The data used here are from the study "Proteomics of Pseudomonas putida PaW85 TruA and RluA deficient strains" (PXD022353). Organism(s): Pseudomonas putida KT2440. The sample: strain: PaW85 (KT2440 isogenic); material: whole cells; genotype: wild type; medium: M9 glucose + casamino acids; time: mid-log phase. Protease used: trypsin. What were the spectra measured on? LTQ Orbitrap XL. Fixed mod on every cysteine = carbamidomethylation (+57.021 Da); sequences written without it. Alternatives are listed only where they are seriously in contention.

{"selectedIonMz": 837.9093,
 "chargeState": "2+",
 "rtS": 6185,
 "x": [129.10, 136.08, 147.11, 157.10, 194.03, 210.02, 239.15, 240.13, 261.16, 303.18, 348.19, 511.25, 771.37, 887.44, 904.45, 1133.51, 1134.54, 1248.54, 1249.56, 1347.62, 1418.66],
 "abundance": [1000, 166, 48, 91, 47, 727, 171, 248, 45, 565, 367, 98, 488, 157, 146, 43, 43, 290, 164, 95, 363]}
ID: KQAVDFTNPYYSNK
Confidence in the match: 0.99
Molecular formula: C76H111N19O24; Theoretical neutral mass: 1673.8049 Da; Bond coverage: 9 of 13; Protein's organism: Pseudomonas putida; Precursor neutral mass: 1673.804 Da
Assignments:
| m/z | ion |
|---|---|
| 129.10 | y1-H2O |
| 136.08 | imm. Y |
| 147.11 | y1 |
| 239.15 | b2-H2O |
| 240.13 | b2-NH3 |
| 261.16 | y2 |
| 348.19 | y3 |
| 511.25 | y4 |
| 771.37 | y6 |
| 887.44 | b8-NH3 |
| 904.45 | b8 |
| 1133.51 | y9 |
| 1248.54 | y10 |
| 1347.62 | y11 |
| 1418.66 | y12 |